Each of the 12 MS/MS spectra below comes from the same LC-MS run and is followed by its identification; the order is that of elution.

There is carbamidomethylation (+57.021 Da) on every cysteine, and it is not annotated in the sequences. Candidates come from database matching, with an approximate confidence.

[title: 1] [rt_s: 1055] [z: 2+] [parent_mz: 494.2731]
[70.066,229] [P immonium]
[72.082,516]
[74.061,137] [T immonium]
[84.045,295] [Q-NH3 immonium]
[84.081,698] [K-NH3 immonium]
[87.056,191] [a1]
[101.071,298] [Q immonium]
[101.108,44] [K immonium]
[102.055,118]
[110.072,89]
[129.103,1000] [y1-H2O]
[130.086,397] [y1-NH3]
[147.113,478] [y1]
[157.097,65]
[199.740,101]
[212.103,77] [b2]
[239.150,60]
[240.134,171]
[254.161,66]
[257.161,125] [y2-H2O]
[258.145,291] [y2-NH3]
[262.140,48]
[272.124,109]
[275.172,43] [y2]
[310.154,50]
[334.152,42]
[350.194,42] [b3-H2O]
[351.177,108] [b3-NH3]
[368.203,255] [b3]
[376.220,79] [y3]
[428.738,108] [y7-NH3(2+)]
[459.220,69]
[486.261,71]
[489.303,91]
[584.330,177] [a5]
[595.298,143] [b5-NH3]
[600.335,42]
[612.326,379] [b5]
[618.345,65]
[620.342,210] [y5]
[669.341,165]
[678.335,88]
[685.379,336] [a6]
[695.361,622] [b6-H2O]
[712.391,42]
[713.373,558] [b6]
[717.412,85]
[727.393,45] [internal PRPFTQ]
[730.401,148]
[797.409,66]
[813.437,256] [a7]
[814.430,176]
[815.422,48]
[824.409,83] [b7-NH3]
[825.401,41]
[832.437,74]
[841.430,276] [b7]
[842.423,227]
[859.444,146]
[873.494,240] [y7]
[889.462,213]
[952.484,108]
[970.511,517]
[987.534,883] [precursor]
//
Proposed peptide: NPRPFTQK
Probability: 0.99
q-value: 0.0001
Precursor neutral mass: 986.532 Da
Likely co-fragmented peptide: VGDVEVKDK [z=2] - b2 157.097, y2 262.140, b3 272.124, y4 489.303, y5 618.345, y6 717.412, y7 832.437, b8 842.423, y8 889.462

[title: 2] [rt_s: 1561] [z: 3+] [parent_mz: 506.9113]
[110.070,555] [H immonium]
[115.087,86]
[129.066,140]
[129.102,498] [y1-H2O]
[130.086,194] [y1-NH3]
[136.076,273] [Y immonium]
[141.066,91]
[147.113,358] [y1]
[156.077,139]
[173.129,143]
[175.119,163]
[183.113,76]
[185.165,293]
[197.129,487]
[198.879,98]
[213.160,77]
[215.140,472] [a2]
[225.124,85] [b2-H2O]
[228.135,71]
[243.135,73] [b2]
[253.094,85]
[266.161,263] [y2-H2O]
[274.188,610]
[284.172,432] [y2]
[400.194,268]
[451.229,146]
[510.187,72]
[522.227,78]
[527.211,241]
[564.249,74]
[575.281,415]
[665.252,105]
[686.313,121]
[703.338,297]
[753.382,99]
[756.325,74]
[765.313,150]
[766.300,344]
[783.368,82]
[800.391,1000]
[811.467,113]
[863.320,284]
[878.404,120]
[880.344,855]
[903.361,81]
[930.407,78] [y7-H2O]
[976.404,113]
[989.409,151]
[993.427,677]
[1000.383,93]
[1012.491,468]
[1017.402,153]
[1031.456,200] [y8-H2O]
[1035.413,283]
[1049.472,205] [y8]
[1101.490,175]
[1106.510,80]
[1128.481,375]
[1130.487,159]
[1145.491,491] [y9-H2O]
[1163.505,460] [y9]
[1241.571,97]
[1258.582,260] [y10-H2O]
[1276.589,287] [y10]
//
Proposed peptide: ELLNTYRDDDHK
Probability: 0.90
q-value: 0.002
Precursor neutral mass: 1517.712 Da

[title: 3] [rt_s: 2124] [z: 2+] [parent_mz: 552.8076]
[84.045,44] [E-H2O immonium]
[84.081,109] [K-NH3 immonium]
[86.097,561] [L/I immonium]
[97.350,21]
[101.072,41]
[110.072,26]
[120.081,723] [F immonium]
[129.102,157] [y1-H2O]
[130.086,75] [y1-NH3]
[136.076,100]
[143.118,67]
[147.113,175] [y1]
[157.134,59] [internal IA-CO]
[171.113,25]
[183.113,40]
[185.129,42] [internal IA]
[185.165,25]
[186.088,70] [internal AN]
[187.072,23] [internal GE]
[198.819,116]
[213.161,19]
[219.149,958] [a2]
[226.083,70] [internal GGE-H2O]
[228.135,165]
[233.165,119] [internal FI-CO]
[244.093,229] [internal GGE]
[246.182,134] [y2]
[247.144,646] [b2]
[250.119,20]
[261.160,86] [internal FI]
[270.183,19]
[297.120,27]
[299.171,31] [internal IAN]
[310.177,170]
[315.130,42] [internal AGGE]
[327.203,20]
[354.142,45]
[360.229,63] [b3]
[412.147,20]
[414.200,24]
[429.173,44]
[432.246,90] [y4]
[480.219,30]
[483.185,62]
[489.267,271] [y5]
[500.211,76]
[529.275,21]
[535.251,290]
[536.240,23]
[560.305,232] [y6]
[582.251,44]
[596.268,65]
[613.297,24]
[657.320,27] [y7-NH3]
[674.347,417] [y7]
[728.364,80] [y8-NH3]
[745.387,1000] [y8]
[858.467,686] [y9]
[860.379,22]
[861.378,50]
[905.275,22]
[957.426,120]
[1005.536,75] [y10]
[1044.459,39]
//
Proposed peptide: VFIANAGGEVK
Probability: 0.99
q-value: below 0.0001
Precursor neutral mass: 1103.601 Da
Likely co-fragmented peptide: GAVVIGISPDSESSHAK [z=3] - b3 228.135, b4 327.203, y5 529.275, y8 860.379, y9 957.426, y10 1044.459

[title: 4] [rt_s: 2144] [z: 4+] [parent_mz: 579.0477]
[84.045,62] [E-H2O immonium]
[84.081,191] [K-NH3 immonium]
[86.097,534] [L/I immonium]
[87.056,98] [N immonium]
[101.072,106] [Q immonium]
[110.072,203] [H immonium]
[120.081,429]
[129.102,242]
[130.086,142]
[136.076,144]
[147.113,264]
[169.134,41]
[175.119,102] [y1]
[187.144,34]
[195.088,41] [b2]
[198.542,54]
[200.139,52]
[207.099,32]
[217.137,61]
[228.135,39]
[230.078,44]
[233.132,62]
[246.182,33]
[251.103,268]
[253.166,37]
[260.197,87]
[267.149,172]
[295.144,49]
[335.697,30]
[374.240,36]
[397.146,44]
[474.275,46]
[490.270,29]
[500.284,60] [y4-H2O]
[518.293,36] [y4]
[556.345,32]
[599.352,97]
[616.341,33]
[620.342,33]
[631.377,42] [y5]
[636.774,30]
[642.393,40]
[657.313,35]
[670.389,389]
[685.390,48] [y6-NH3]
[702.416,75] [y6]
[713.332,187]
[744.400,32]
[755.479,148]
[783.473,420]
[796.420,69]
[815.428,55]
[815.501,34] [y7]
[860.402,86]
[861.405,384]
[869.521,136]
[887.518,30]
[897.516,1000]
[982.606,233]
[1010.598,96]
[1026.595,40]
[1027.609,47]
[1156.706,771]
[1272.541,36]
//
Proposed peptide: HGSNEKDTGHAHVQIALLTER
Probability: 0.90
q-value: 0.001
Precursor neutral mass: 2312.162 Da
Likely co-fragmented peptide: LRTEVALNIK [z=2] - y1 147.113, y2 260.197, y3 374.240, b5 599.352, b6 670.389, b7 783.473, y8 887.518, b8 897.516, b9 1010.598

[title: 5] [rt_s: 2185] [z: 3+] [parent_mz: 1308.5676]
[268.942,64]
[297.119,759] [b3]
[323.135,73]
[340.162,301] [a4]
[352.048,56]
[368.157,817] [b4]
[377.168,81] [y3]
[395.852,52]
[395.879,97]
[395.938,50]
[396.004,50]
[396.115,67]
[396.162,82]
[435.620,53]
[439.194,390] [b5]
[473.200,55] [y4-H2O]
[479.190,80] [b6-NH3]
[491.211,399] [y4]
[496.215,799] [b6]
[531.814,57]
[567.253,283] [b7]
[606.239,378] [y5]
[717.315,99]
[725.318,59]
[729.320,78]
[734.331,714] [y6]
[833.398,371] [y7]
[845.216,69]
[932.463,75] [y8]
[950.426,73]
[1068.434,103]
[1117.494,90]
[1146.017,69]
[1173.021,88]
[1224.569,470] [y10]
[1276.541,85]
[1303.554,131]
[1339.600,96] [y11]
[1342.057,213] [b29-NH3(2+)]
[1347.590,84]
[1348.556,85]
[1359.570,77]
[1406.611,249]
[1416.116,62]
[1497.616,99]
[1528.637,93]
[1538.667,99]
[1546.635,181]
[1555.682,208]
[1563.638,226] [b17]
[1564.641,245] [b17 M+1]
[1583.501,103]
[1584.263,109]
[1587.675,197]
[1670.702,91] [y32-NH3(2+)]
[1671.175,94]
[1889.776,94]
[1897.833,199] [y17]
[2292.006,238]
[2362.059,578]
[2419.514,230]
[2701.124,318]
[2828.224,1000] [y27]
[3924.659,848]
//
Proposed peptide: (pyro)-QQGAAGAGQTQDGGHTDAGPTHGTADDVDYEVVKDNDDK
Probability: 0.90
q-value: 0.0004
Precursor neutral mass: 3922.681 Da

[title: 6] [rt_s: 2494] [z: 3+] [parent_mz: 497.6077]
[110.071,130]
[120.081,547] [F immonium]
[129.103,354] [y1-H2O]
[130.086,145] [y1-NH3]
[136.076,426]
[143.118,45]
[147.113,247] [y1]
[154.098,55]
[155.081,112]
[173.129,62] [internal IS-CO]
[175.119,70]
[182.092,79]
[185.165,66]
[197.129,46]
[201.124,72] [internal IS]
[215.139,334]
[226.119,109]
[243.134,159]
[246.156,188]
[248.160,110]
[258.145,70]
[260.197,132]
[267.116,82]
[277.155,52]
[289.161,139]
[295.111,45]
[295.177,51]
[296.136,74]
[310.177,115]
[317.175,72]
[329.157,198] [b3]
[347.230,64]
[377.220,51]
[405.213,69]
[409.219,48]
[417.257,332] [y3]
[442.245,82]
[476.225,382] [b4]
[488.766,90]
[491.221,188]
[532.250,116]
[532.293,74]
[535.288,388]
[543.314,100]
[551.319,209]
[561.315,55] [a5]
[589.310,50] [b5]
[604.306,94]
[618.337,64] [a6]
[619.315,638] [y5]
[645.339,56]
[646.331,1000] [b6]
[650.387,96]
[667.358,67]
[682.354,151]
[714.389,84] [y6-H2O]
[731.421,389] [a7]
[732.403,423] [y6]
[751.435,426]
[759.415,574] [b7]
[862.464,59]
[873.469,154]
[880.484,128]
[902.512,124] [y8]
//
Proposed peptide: RGDFIGLISDNRK
Probability: 0.99
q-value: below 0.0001
Precursor neutral mass: 1489.801 Da

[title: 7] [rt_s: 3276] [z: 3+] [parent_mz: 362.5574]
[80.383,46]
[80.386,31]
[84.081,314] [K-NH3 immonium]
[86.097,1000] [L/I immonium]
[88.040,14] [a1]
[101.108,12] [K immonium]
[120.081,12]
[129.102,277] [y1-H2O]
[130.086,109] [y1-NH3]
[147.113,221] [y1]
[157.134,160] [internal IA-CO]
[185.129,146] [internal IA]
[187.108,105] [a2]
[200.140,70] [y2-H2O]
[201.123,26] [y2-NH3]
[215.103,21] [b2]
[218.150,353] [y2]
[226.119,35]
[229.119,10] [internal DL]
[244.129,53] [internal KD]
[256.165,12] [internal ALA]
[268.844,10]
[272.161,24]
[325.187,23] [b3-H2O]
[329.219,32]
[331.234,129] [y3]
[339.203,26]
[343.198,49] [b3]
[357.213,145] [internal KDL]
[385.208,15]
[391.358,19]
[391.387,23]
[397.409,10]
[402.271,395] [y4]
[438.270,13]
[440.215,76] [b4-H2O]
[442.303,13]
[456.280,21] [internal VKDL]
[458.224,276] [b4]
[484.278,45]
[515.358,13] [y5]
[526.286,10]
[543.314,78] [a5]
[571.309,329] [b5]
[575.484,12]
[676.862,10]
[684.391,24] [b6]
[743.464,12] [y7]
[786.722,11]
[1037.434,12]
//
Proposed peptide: DVKDLIALAK
Probability: 0.99
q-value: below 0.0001
Precursor neutral mass: 1084.650 Da

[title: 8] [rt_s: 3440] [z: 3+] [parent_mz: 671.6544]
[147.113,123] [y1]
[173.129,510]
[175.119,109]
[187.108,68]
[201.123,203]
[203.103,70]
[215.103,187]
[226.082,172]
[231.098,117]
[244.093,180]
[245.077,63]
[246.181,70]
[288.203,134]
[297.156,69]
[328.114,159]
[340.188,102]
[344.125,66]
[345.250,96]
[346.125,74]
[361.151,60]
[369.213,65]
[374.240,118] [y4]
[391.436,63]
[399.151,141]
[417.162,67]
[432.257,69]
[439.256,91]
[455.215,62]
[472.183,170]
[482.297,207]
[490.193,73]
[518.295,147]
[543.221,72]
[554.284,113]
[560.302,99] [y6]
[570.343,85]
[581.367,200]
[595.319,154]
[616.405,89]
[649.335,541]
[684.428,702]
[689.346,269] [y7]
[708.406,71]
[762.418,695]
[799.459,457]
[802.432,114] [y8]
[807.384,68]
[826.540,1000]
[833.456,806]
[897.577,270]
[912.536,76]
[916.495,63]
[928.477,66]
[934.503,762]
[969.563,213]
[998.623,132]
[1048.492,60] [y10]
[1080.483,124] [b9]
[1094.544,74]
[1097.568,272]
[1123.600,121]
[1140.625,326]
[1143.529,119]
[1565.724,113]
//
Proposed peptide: NDYKTETLDMLEADGGIK
Probability: 0.90
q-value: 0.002
Precursor neutral mass: 2011.941 Da
Likely co-fragmented peptide: ENYTALMTELR [z=2] - y1 175.119, b2 244.093, y2 288.203, y4 518.295, y5 649.335, y6 762.418, y7 833.456, y8 934.503, y9 1097.568

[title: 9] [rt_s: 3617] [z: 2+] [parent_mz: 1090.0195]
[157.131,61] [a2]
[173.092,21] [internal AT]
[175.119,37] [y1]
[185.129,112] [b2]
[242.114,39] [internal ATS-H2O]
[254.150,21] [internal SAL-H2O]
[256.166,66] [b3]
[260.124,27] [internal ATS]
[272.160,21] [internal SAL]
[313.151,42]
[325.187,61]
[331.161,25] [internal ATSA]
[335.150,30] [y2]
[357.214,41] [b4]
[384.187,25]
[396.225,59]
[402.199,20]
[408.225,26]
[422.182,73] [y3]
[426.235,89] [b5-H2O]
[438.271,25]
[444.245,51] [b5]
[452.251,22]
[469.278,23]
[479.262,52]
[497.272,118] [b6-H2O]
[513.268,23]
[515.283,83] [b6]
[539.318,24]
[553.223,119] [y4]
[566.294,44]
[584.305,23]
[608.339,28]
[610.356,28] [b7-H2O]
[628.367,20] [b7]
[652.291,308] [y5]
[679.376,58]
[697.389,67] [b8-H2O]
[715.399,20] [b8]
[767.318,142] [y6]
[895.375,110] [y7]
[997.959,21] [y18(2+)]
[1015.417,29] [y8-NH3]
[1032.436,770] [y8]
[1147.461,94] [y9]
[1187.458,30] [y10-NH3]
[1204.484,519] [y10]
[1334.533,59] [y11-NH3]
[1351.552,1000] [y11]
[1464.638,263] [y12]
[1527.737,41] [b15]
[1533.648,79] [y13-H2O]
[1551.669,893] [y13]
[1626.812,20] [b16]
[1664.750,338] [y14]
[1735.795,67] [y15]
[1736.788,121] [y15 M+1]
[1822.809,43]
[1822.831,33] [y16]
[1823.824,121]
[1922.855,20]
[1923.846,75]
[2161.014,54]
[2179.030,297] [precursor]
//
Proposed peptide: ALATSALSIFGDHQDVMSCR
Probability: 0.99
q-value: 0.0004
Precursor neutral mass: 2178.024 Da

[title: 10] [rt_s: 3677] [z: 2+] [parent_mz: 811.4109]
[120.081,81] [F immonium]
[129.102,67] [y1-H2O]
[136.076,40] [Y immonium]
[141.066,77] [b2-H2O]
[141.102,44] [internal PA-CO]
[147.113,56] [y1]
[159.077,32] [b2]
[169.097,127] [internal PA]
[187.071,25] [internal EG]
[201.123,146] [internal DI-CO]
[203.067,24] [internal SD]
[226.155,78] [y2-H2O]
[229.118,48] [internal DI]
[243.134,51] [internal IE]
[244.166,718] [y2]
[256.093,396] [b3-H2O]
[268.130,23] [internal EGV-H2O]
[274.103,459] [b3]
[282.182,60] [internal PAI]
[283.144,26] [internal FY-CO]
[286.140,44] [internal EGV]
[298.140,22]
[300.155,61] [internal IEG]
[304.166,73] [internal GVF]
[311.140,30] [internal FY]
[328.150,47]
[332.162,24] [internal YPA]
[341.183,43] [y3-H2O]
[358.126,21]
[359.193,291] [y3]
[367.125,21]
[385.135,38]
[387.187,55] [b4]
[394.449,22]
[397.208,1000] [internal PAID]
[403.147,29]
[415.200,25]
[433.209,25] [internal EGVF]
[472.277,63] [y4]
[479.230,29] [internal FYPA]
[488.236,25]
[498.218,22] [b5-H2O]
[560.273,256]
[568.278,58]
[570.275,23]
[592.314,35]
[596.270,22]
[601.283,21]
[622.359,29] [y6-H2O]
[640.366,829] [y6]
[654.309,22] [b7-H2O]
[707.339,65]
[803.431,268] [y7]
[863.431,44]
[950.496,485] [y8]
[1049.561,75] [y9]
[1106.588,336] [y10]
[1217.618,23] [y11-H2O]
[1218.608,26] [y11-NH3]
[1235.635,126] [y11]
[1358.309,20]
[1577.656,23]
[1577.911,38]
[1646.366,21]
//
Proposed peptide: ASDIEGVFYPAIDPK
Probability: 0.99
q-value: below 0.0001
Precursor neutral mass: 1620.807 Da

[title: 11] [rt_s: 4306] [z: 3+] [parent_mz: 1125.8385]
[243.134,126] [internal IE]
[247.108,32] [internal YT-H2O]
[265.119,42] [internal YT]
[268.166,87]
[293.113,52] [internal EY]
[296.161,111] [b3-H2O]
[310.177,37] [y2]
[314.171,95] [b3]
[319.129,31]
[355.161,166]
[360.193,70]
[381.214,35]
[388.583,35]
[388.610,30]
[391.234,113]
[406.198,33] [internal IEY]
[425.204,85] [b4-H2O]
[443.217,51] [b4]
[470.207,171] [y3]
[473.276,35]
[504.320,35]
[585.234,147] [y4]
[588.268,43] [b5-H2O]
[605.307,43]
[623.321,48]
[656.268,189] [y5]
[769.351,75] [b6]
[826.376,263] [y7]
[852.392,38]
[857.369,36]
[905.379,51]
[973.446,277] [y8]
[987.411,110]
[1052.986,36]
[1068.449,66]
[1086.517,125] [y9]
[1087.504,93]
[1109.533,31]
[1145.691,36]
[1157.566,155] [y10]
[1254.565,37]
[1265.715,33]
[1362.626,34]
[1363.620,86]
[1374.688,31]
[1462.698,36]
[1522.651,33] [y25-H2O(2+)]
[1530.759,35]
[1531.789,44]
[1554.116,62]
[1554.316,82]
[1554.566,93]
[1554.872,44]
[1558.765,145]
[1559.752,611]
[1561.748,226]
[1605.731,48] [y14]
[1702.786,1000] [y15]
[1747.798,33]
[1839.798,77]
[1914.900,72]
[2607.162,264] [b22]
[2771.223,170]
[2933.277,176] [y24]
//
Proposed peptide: EAIEYYTECLTYHPGNNYALFGLADCYK
Probability: 0.98
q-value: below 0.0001
Precursor neutral mass: 3374.494 Da

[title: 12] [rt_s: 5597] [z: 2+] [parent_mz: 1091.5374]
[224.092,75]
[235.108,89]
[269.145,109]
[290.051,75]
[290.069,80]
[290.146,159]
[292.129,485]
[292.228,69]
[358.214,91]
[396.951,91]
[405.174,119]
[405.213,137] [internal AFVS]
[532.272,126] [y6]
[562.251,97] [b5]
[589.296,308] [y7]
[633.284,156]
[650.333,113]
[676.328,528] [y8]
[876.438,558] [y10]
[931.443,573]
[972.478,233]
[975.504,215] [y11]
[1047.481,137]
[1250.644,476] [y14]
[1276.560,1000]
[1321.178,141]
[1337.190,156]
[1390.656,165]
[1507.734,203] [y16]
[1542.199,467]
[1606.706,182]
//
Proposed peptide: GIDFEIEQGAFVSISGPSGSGK
Probability: 0.90
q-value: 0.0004
Precursor neutral mass: 2181.060 Da

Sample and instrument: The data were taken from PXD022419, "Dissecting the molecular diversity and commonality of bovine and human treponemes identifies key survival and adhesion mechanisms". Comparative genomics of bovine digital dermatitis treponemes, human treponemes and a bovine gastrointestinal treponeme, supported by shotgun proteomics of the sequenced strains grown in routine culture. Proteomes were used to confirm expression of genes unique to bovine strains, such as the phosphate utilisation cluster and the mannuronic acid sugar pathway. The sample: organism: Treponema phagedenis; material: cell pellet. Cleaved with trypsin. What were the spectra measured on? Q Exactive.